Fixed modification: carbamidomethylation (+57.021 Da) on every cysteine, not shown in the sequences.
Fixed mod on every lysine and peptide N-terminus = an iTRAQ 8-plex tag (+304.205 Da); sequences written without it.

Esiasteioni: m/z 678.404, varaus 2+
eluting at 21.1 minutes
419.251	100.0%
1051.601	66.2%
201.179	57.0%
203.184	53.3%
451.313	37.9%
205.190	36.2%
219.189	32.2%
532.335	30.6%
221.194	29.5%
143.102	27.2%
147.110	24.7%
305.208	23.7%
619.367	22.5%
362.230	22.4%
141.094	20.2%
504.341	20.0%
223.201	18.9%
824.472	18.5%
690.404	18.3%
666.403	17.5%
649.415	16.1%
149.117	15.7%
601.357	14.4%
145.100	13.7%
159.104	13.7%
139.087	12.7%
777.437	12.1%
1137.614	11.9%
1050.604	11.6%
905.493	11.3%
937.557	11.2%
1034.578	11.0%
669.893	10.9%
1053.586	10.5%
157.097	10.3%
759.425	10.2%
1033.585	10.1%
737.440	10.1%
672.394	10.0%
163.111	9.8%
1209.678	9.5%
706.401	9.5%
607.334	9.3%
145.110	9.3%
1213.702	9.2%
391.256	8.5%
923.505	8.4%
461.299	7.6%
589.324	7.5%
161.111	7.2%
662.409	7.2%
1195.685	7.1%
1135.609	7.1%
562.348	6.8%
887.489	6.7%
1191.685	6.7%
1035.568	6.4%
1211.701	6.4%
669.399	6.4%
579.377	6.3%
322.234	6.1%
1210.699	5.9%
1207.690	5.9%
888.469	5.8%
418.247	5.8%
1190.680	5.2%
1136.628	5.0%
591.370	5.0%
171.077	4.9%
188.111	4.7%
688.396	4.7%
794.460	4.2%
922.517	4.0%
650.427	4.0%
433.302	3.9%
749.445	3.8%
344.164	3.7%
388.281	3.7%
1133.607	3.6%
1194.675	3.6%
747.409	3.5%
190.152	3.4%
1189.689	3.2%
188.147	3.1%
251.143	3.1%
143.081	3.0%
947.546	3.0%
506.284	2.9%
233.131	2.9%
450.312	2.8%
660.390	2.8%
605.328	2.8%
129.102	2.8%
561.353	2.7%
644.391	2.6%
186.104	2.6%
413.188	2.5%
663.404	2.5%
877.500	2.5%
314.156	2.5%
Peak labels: b1 (419.251) | y1 (451.313) | b2 (532.335) | cleaved tag (305.208) | b3 (619.367) | a2 (504.341) | y5 (824.472) | b4 (690.404) | y3 (666.403) | b3-18 (601.357) | b5 (777.437) | b6 (905.493) | y6 (937.557) | prec-17^2+ (669.893) | b5-18 (759.425) | y4 (737.440) | b4-18 (672.394) | a1 (391.256) | a4 (662.409) | y2-17 (562.348) | b6-18 (887.489) | prec-18^2+ (669.399) | y2 (579.377) | b6-17 (888.469) | a3 (591.370) | y1-18 (433.302) | a5 (749.445) | a6 (877.500)
Potential peptides:
1. NLSASQK (99%)
Mods: only the fixed ones | Elemental formula: C44[13C]14H102N16[15N]2O18 | Intensity explained: 36% | Cleavages seen: 6 of 6 | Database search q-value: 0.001 | Precursor neutral mass: 1354.793 Da | Residues the ladder does not order: none

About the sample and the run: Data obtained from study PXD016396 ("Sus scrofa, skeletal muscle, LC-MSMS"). The sample was taken from Sus scrofa domesticus. The proteins underwent trypsin digestion. Acquisition details: instrument Orbitrap Fusion, fragmentation HCD.